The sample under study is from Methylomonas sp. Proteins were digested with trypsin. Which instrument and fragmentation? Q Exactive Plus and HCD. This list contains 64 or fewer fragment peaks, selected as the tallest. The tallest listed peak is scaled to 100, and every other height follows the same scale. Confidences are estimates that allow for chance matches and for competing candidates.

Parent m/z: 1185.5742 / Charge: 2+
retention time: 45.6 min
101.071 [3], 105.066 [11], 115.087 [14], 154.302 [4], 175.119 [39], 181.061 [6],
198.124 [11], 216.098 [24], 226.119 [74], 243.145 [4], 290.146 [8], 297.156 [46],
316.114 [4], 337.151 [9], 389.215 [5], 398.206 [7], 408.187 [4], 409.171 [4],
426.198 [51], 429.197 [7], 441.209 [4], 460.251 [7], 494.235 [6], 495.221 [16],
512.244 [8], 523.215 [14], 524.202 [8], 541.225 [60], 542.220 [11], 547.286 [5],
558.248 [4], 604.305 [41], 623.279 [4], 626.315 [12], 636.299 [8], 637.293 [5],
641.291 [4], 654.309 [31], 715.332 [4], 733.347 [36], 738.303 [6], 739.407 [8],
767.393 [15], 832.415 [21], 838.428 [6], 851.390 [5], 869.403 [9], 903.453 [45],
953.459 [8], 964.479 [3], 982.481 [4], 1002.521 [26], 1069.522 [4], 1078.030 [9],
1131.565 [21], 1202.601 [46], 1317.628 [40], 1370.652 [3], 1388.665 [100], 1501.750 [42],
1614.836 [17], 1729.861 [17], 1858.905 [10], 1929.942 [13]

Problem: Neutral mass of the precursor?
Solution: Neutral mass: 2369.134 Da; formula: (m/z − 1.00728) × 2.

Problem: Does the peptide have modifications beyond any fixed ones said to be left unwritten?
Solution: No modifications to list.

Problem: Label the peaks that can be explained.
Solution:
175.119 → y1 +R
290.146 → y2 +D
389.215 → y3 +V
460.251 → y4 +A
547.286 → y5 +S
604.305 → y6 +G
733.347 → y7 +E
832.415 → y8 +V
903.453 → y9 +A
1002.521 → y10 +V
1131.565 → y11 +E
1202.601 → y12 +A
1317.628 → y13 +D
1388.665 → y14 +A
1501.750 → y15 +I
1614.836 → y16 +L
1729.861 → y17 +D
1858.905 → y18 +E
1929.942 → y19 +A
1078.030 → y21++ +PQ
216.098 → b2 +SQ
441.209 → b4 +PQ
512.244 → b5 +A
641.291 → b6 +E
869.403 → b8 +DL
982.481 → b9 +I
715.332 → y7-H2O
1370.652 → y14-H2O
1069.522 → y21-NH3++
494.235 → b5-H2O
495.221 → b5-NH3
623.279 → b6-H2O
738.303 → b7-H2O
851.390 → b8-H2O
964.479 → b9-H2O
198.124 → internal QP-CO
226.119 → internal QP
297.156 → internal PQA
316.114 → internal AED
426.198 → internal PQAE
429.197 → internal AEDL
541.225 → internal PQAED
654.309 → internal PQAEDL
101.071 → imm Q

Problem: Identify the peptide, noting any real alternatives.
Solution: SQPQAEDLIADAEVAVEGSAVDR (confidence 0.99)

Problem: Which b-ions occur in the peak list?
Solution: b2, b4, b5, b6, b8 and b9.

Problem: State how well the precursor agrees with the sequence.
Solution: Since the calculated m/z is 1185.5746, the error works out to -0.3 ppm.

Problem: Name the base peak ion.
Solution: At m/z 1388.665 the ion is y14, which denotes the last 14 residues (ADAEVAVEGSAVDR), charge 1+.

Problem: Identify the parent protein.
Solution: Uncharacterized protein (A1356_06350, A0A291IFA6, Methylomonas koyamae), residues 292 to 314; the same sequence is also encoded elsewhere (other genes: 1).